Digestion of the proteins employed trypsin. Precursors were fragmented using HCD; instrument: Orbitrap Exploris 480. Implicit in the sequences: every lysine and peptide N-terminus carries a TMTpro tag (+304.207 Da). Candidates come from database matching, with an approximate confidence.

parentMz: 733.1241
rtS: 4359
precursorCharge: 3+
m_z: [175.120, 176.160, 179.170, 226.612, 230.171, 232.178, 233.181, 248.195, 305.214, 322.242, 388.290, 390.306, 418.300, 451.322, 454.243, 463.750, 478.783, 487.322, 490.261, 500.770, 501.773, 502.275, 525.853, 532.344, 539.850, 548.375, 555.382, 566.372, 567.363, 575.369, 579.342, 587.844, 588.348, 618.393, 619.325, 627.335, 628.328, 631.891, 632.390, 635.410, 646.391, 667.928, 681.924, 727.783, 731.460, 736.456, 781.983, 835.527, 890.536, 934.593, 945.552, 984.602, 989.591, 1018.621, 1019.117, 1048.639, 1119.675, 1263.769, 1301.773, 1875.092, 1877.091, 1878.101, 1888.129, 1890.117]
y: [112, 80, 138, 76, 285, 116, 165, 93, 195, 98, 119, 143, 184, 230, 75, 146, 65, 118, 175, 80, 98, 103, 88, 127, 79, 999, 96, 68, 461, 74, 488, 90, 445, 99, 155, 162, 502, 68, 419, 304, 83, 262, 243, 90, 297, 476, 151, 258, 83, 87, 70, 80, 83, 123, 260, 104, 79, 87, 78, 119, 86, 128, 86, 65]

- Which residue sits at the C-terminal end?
  K, lysine.

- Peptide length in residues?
  12 amino acid residues.

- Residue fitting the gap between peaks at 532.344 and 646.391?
  Taking the difference yields 114.047, in agreement with asparagine (N), residue mass 114.043.

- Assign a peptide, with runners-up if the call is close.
  INNKANVVTSPK
Confidence: 0.99
Not ruled out: none in contention

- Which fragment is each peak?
  y1 451.322, y2 548.375, y3 635.410, y4 736.456, y5 835.527, y6 934.593, y7 1048.639, y8 1119.675, y11++ 890.536, b1 418.300, b2 532.344, b3 646.391, b4++ 539.850, b5++ 575.369, b6 1263.769, b6++ 632.390, b7++ 681.924, b8++ 731.460, b9++ 781.983, a1 390.306, a3 618.393, whole tag 305.214

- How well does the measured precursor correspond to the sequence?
  The expected m/z is 733.1210, making the error +4.2 ppm.

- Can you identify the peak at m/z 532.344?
  The peak at m/z 532.344 comes from b2, that is, the first 2 residues (IN), charge 1+.

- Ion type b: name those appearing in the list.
  b1, b2, b3, b4, b5, b6, b7, b8 and b9.